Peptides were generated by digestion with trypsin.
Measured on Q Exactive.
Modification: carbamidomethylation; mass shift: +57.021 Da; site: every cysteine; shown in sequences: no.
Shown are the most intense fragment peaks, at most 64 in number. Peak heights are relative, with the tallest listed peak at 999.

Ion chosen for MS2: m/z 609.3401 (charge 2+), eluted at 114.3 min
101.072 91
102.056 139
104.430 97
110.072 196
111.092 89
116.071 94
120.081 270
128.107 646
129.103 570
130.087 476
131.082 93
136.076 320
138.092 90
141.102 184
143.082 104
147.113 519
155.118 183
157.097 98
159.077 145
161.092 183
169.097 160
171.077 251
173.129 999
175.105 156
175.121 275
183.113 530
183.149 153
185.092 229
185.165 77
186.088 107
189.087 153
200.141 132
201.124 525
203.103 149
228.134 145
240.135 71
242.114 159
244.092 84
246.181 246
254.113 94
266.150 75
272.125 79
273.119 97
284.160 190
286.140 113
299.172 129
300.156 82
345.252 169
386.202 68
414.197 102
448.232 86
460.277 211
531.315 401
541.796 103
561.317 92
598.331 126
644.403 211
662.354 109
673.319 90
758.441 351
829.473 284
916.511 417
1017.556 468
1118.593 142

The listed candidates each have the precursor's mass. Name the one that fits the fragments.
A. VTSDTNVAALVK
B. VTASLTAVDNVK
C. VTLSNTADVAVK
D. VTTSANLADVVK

Candidate D, VTTSANLADVVK.

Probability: 0.99
Labelled peaks:
129.103,y(1)-18
130.087,y(1)-17
131.082,internal SA-28
147.113,y(1)
159.077,internal SA
161.092,internal TS-28
171.077,internal TS-18
173.129,a(2)
183.113,b(2)-18
185.092,internal TT-18
186.088,internal AN
189.087,internal TS
200.141,internal NL-28
201.124,b(2)
203.103,internal TT
228.134,internal NL
246.181,y(2)
273.119,internal SAN
284.160,b(3)-18
286.140,internal ADV
299.172,internal ANL
300.156,internal LAD
345.252,y(3)
386.202,internal SANL
414.197,internal NLAD
460.277,y(4)
531.315,y(5)
644.403,y(6)
758.441,y(7)
829.473,y(8)
916.511,y(9)
1017.556,y(10)
1118.593,y(11)